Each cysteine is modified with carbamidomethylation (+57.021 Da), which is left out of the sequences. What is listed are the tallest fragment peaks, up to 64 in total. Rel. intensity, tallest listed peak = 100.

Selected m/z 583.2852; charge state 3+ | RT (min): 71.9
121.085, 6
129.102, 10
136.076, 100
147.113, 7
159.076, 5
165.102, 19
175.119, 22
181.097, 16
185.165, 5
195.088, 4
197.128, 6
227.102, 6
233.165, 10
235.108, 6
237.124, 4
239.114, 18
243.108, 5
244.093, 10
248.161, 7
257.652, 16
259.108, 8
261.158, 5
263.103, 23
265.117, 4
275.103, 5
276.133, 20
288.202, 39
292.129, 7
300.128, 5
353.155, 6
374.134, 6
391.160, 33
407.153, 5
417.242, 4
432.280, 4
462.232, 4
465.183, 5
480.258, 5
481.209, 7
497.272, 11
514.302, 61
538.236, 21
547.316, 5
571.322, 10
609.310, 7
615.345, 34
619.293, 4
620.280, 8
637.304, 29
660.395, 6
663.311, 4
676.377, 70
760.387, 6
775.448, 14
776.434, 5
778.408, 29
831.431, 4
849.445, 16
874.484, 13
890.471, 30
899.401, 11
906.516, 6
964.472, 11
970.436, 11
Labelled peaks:
m/z 175.12: y1 +R
m/z 288.20: y2 +I
m/z 417.24: y3 +E
m/z 514.30: y4 +P
m/z 257.65: y4^2+
m/z 615.35: y5 +T
m/z 778.41: y6 +Y
m/z 849.45: y7 +A
m/z 964.47: y8 +D
m/z 239.11: b2 +TH
m/z 353.16: b3 +N
m/z 481.21: b4 +Q
m/z 538.24: b5 +G
m/z 637.30: b6 +V
m/z 899.40: b8 +FD
m/z 970.44: b9 +A
m/z 497.27: y4-NH3
m/z 831.43: y7-H2O
m/z 619.29: b6-H2O
m/z 620.28: b6-NH3
m/z 609.31: a6
m/z 227.10: int(PE)
m/z 235.11: int(AY)
m/z 237.12: int(YT-CO)
m/z 243.11: int(NQ)
m/z 263.10: int(FD)
m/z 265.12: int(YT)
m/z 300.13: int(NQG)
m/z 136.08: immonium Y
Call: THNQGVFDAYTPEIR
Certainty: 0.99
Alternatives: none
Formula: C77H114N22O25; Precursor mass error: +0.7 ppm; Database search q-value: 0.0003; Precursor neutral mass: 1746.834 Da; Residues whose order the peaks leave open: T1-H2

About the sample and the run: Experimental condition: organism: human gut metagenome; material: feces. The digesting enzyme was trypsin. Analysis was carried out on Q Exactive HF.